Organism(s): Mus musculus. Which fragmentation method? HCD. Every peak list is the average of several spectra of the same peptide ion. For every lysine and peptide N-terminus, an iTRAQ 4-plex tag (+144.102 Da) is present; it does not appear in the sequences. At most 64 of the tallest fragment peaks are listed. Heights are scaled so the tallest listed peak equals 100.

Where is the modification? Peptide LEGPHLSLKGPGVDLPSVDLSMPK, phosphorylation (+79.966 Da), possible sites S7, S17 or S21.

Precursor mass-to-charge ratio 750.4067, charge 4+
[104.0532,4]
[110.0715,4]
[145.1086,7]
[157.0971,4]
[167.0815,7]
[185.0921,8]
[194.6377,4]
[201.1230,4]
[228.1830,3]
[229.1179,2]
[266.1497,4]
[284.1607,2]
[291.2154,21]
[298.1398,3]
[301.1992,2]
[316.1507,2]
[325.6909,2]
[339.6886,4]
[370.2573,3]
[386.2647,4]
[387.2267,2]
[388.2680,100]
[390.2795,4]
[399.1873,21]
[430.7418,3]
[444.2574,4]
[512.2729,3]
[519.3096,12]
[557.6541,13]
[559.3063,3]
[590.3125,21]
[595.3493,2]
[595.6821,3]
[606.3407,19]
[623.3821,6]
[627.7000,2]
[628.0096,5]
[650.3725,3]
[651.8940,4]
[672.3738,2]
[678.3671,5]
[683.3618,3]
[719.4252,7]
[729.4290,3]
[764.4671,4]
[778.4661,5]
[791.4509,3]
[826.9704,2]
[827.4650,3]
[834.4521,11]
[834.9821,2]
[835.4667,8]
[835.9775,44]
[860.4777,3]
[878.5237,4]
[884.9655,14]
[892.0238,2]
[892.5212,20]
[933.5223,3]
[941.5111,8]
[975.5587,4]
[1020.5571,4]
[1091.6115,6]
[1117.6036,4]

The position is S7, as in LEGPHLS(ph)LKGPGVDLPSVDLSMPK. A modification at S7 accounts for b14+++ at 590.3125, b15+++ at 628.0096 and b14++ at 884.9655, whereas one at S17 does not. Take b14+++ at 590.3125, y4 at 606.3407 and b14++ at 884.9655: this evidence fits S7 and not S21.

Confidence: 0.99
Ions assigned: immonium M (104.0532) | immonium H (110.0715) | cleaved tag (145.1086) | int. GV (157.0971) | int. PS-H2O (167.0815) | int. PS (185.0921) | y2++ (194.6377) | int. LS (201.1230) | int. DL (229.1179) | int. PSV-H2O (266.1497) | int. PSV (284.1607) | y1 (291.2154) | int. DLS-H2O (298.1398) | int. DLS (316.1507) | b5++ (339.6886) | y2-H2O (370.2573) | y2 (388.2680) | int. PSVD (399.1873) | b7-H3PO4++ (430.7418) | b3 (444.2574) | int. PSVDL (512.2729) | y3 (519.3096) | y9++ (559.3063) | b14+++ (590.3125) | y4 (606.3407) | b9-H3PO4++ (623.3821) | b15+++ (628.0096) | a5 (650.3725) | b10-H3PO4++ (651.8940) | b9++ (672.3738) | b5 (678.3671) | y5 (719.4252) | b13-H3PO4++ (778.4661) | b6 (791.4509) | y6 (834.4521) | y6 isotope (835.4667) | b14-H3PO4++ (835.9775) | b7-H3PO4 (860.4777) | b14++ (884.9655) | b15-H3PO4++ (892.5212) | y7 (933.5223) | b15++ (941.5111) | y8 (1020.5571) | b19-H3PO4++ (1091.6115) | y9 (1117.6036)